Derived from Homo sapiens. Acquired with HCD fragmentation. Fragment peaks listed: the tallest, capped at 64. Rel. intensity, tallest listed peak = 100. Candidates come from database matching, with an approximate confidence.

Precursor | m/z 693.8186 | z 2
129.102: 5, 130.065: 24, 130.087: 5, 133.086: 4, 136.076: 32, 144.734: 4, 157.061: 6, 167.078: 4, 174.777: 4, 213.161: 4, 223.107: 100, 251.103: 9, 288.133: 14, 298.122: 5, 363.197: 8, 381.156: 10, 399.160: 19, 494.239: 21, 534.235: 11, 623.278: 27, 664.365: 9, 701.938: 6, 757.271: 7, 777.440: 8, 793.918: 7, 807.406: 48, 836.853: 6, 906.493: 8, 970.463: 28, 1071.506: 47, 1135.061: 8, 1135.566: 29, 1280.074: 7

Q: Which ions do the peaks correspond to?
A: 363.197 (y3), 494.239 (y4), 623.278 (y5), 807.406 (y7), 970.463 (y8), 1071.506 (y9), 298.122 (b2-H2O), 399.160 (b3-H2O), 288.133 (a2), 136.076 (Imm-Y)

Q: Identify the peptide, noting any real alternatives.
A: EWTYIAEMSTR
Est. probability: 99%